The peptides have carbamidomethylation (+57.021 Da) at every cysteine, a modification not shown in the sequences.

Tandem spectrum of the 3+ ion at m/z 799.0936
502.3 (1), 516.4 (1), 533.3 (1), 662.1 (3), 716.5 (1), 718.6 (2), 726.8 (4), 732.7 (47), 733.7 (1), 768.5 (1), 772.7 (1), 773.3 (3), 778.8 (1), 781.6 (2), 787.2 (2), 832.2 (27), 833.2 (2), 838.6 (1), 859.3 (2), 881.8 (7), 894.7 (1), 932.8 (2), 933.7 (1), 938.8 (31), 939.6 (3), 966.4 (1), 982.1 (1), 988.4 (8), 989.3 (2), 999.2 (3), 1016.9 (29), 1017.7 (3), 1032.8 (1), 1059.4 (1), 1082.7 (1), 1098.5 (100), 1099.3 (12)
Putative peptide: TVYGVNVAGVLWGIQAAHEQFK[Label:13C(6)15N(2)] (fairly confident, 90%)
Modifications: a heavy SILAC label on K22 | Elemental formula: C105[13C]6H167N27[15N]2O30 | Calculated mass: 2394.2576 Da | Explained intensity: 82% | Backbone bonds with an ion: 8 of 21 | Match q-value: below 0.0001 | Protein match: Diacetyl reductase [(S)-acetoin forming] (butA, P66775) | Taxon: Staphylococcus aureus
Marked peaks:
1098.5	y20^2
732.7	y20^3
938.8	y17^2
1016.9	y19^2
832.2	y15^2
988.4	y18^2
881.8	y16^2
662.1	y11^2
718.6	y12^2

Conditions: Taxonomy: Staphylococcus aureus subsp. aureus str. Newman. Proteins were proteolysed with trypsin. Fragmentation was carried out by CID. Fragment m/z values are accurate only to about 0.5.